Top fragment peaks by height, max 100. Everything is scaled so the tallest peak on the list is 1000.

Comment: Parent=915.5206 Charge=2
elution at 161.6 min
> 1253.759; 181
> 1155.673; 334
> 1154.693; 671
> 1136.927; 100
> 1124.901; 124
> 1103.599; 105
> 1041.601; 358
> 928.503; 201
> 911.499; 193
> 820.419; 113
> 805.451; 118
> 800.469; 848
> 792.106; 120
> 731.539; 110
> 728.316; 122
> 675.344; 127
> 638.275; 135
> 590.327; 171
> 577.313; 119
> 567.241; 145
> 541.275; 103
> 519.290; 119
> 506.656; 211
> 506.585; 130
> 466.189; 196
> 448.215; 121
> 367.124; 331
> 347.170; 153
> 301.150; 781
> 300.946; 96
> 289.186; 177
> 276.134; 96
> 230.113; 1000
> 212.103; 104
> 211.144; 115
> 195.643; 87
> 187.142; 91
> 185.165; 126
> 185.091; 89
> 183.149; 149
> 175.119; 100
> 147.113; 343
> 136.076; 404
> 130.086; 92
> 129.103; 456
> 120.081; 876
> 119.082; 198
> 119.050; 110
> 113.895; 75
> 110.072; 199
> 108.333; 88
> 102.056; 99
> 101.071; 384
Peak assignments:
y1: 147.113
y4: 519.290
y5: 590.327
y7: 800.469
y9: 1041.601
y10: 1154.693
y11: 1253.759
b2: 230.113
b3: 301.150
b4: 448.215
b6: 675.344
y1-H2O: 129.103
y1-NH3: 130.086
y8-NH3: 911.499
b2-H2O: 212.103
int. PL-CO: 183.149
int. PL: 211.144
int. FQ: 276.134
int. QAF: 347.170
int. PLAC[+57.0215]V: 541.275
immonium Q: 101.071
immonium F: 120.081
Ranked matches:
#1 TQAFQVLLQPLAC[+57.0215]VLK selected as M+1 | probable, 90%
Formula: C84H141N21O22S; Theoretical neutral mass: 1828.0281 Da; Organism: Homo sapiens; Residues whose order the peaks leave open: T1-Q2, L8-Q9, P10-L11, C13-L15

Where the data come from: The biological material was derived from Homo sapiens. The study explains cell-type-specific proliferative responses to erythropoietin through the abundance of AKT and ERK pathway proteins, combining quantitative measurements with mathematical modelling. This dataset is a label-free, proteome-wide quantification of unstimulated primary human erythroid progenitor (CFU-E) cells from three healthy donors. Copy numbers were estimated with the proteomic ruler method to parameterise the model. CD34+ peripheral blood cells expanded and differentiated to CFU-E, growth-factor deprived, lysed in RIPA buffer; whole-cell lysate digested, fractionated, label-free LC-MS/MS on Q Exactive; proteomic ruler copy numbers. Sample conditions: strain: primary erythroid progenitor (CFU-E) cells; material: whole cell lysate; clinical group: healthy donor; treatment: unstimulated, growth factor deprived; method: label-free LC-MS/MS, Q Exactive. Enzyme: trypsin. Peptide fragmentation: HCD.